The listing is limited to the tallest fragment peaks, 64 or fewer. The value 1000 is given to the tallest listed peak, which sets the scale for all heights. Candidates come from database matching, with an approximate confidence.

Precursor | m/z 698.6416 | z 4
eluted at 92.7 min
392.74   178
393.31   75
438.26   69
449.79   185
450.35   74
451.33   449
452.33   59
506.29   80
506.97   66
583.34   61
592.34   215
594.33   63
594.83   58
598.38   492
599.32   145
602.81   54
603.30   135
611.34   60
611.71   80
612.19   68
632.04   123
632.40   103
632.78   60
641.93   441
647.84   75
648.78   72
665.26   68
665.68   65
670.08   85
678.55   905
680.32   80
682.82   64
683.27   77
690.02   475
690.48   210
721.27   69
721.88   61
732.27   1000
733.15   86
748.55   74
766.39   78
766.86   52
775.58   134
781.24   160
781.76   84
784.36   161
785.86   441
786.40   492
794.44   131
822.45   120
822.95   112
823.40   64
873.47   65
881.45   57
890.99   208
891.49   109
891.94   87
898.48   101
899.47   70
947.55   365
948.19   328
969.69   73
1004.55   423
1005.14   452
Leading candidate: (+304.21)-EAVEK(+304.21)EFEPLLNWM(+15.99)K(+304.21)
Assignment confidence: confident, 99%
Elemental formula: C110[13C]21H206N22[15N]6O35S; Theoretical neutral mass: 2790.5448 Da; Precursor error: -2.7 ppm; Backbone bonds with an ion: 6 of 14; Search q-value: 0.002; Protein: Endoplasmin (HSP90B1, P14625); Location: 609-623; Species: Homo sapiens; Neutral mass: 2790.537 Da; Residues whose order the peaks leave open: E1-E8, P9-L10
Identified fragments:
392.74   178 [y3 2+]
393.31   75 [n/a]
438.26   69 [n/a]
449.79   185 [y4 2+]
450.35   74 [n/a]
451.33   449 [y1]
452.33   59 [y1 isotope]
506.29   80 [n/a]
506.97   66 [n/a]
583.34   61 [n/a]
592.34   215 [n/a]
594.33   63 [n/a]
594.83   58 [n/a]
598.38   492 [y2]
599.32   145 [y2 isotope]
602.81   54 [n/a]
603.30   135 [n/a]
611.34   60 [n/a]
611.71   80 [y7 2+]
612.19   68 [n/a]
632.04   123 [n/a]
632.40   103 [n/a]
632.78   60 [n/a]
641.93   441 [n/a]
647.84   75 [n/a]
648.78   72 [n/a]
665.26   68 [n/a]
665.68   65 [n/a]
670.08   85 [n/a]
678.55   905 [n/a]
680.32   80 [n/a]
682.82   64 [n/a]
683.27   77 [n/a]
690.02   475 [n/a]
690.48   210 [n/a]
721.27   69 [n/a]
721.88   61 [n/a]
732.27   1000 [n/a]
733.15   86 [n/a]
748.55   74 [n/a]
766.39   78 [y3-H2O]
766.86   52 [n/a]
775.58   134 [n/a]
781.24   160 [n/a]
781.76   84 [n/a]
784.36   161 [y3]
785.86   441 [n/a]
786.40   492 [b8 2+]
794.44   131 [n/a]
822.45   120 [n/a]
822.95   112 [n/a]
823.40   64 [n/a]
873.47   65 [n/a]
881.45   57 [y4-NH3]
890.99   208 [b10 2+]
891.49   109 [n/a]
891.94   87 [n/a]
898.48   101 [y4]
899.47   70 [y4 isotope]
947.55   365 [b11 2+]
948.19   328 [n/a]
969.69   73 [n/a]
1004.55   423 [b12 2+]
1005.14   452 [n/a]

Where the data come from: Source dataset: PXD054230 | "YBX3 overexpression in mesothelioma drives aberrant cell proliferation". The sample comes from Homo sapiens. Experimental condition: material: cultured cells; mixed conditions: mesothelioma patient-derived cell lines 7T, 8T, 13T and healthy primary control cells. The proteins underwent trypsin digestion. Recorded with CID fragmentation (instrument: Orbitrap Fusion Lumos). Expect fragment mass errors of up to 0.5 m/z.